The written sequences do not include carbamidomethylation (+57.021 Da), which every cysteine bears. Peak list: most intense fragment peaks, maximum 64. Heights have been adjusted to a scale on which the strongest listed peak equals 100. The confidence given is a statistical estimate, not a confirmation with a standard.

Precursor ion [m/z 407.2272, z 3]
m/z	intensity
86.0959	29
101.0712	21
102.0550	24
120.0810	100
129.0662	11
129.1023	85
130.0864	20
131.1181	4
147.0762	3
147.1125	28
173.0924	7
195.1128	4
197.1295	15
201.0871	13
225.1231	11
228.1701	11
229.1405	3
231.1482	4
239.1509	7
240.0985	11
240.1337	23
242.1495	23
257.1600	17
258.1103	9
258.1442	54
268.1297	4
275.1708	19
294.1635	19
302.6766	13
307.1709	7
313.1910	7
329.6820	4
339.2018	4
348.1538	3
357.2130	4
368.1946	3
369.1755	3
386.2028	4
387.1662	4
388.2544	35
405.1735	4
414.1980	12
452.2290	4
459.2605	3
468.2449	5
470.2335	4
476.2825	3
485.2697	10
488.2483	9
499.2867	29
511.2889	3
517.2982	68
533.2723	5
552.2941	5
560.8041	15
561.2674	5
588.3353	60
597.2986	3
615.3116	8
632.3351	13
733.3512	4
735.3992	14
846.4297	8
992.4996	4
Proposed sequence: VKEQFAELQK, near certain, 99%
Modified residues: none | Calculated mass: 1218.6608 Da | Error: -0.9 ppm | Explained intensity: 81% | Bonds covered: 9 of 9 | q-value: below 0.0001 | From protein: NMDA receptor-regulated protein 1 (SMACR_03026, A0A8S8ZTY5) | Precursor neutral mass: 1218.660 Da | Residues whose order the peaks leave open: none
Fragment annotation:
- y1, 147.1125
- y2, 275.1708
- y3, 388.2544
- y4, 517.2982
- y5, 588.3353
- y6, 735.3992
- y8, 992.4996
- y9^2+, 560.8041
- b2, 228.1701
- b3, 357.2130
- b4, 485.2697
- b5, 632.3351
- y1-18, 129.1023
- y1-17, 130.0864
- y2-18, 257.1600
- y2-17, 258.1442
- y4-18, 499.2867
- y7-17, 846.4297
- y8-17^2+, 488.2483
- y9-17^2+, 552.2941
- b3-18, 339.2018
- b4-17, 468.2449
- b5-17, 615.3116
- internal-AE-28, 173.0924
- internal-AE, 201.0871
- internal-EQ-18, 240.0985
- internal-LQ, 242.1495
- internal-EQ, 258.1103
- internal-FAE, 348.1538
- internal-KEQ-18, 368.1946
- internal-KEQ, 386.2028
- internal-EQF-18, 387.1662
- internal-EQF, 405.1735
- internal-KEQF, 533.2723
- imm. L/I, 86.0959
- imm. Q, 101.0712
- imm. E, 102.0550
- imm. F, 120.0810

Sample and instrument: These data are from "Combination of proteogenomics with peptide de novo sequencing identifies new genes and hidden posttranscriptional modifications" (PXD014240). The sample was sourced from Sordaria macrospora. Recorded for this sample: strain: R19027 (wild type); genotype: wild type; genome: PRJNA391581; material: mycelium; time: 7 days; medium: BMM liquid medium; method: trypsin digestion, pH 8. The protease here was trypsin.